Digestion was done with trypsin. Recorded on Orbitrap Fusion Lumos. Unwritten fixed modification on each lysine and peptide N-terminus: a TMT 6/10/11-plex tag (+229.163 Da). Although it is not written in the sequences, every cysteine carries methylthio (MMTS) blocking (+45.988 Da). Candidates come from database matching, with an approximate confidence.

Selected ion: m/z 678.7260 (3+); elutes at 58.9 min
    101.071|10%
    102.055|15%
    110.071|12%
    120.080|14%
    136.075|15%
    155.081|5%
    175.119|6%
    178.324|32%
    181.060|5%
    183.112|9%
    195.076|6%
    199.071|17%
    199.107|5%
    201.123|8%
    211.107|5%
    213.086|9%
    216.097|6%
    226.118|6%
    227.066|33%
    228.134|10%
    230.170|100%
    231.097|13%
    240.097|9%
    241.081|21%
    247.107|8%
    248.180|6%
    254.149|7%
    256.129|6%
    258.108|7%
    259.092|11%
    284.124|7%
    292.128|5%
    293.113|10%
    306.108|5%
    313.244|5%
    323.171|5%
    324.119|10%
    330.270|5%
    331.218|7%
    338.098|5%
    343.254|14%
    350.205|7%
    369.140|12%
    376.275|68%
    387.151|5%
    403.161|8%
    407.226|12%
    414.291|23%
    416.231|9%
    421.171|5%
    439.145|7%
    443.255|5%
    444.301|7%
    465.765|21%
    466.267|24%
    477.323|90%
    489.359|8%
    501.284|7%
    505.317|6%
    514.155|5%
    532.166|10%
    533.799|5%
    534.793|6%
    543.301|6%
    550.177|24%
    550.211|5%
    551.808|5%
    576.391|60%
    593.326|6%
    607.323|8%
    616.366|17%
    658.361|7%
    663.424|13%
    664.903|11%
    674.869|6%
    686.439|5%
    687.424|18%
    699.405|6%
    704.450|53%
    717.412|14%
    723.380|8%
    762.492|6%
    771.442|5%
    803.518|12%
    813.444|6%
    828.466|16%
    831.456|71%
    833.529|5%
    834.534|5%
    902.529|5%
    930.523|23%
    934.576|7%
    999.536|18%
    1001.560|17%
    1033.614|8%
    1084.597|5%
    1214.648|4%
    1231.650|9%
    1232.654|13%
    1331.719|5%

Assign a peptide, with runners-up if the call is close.
1. LAW(+15.99)TNVATEVQVTK - 0.90

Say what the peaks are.
101.07 = Q immonium, 102.06 = E immonium, 230.17 = cleaved tag, 343.25 = b1, 376.28 = y1, 414.29 = b2, 477.32 = y2, 576.39 = y3, 616.37 = b3, 686.44 = y4-H2O, 687.42 = y4-NH3, 699.41 = b4-H2O, 704.45 = y4, 717.41 = b4, 803.52 = y5, 813.44 = b5-H2O, 831.46 = b5, 902.53 = a6, 930.52 = b6, 1001.56 = b7, 1033.61 = y7, 1084.60 = b8-H2O, 1231.65 = b9